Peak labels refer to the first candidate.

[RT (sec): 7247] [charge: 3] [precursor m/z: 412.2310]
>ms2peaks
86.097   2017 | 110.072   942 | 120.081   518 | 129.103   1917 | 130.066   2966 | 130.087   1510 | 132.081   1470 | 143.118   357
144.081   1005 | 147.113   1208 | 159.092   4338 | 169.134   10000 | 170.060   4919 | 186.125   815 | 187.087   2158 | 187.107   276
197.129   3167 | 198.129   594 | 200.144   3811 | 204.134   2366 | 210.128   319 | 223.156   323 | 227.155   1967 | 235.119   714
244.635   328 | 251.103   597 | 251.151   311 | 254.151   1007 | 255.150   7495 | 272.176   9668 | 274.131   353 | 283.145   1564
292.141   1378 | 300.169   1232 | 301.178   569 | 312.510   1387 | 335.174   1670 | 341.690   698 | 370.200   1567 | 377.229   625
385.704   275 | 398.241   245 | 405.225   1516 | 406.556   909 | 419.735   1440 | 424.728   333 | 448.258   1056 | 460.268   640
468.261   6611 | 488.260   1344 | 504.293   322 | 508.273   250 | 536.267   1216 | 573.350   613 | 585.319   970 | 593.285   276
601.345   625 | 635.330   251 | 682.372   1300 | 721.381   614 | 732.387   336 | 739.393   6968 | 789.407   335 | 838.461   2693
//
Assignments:
- y1, 147.113
- y2, 204.134
- y3, 335.174
- y4, 448.258
- y5, 585.319
- y6, 682.372
- y6^2+, 341.690
- y7, 739.393
- y7^2+, 370.200
- y8, 838.461
- y8^2+, 419.735
- y9^2+, 468.261
- y9^3+, 312.510
- b2, 300.169
- y1-H2O, 129.103
- y1-NH3, 130.087
- y2-H2O, 186.125
- y2-NH3, 187.107
- a2, 272.176
- parent-NH3^3+, 406.556
- PV-CO internal, 169.134
- PV internal, 197.129
- HI-CO internal, 223.156
- PH internal, 235.119
- HI internal, 251.151
- PVG internal, 254.151
- GPH internal, 292.141
- GPHI internal, 405.225
- PVGPH internal, 488.260
- PHIMG internal, 536.267
- PVGPHI internal, 601.345
- immonium L/I, 86.097
- immonium H, 110.072
- immonium W, 159.092
Best match: WLPVGPHIMGK (99%)
Chemical formula: C59H91N15O12S; Mass error: +1.6 ppm; Intensity explained: 68%; Bond coverage: 9 of 10; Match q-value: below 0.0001; Protein match: Thiol S-methyltransferase TMT1B (Tmt1b, Q9DD20)

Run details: In terms of species, the sample is from Mus musculus. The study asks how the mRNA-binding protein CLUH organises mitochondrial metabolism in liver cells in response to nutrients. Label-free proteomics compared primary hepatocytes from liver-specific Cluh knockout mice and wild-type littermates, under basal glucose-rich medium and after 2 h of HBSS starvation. Proteins extracted in 4% SDS, acetone precipitated, reduced/alkylated, LysC/trypsin digested, SDB-RPS StageTip desalted; Easy nLC 1000 with 50 cm C18 column, 240 min gradient, Q Exactive Plus DDA top10 HCD; MaxQuant LFQ. Sample conditions: material: primary hepatocytes; genotype: liver-specific Cluh knockout. Protein digestion was performed with trypsin. Peptides were fragmented with HCD.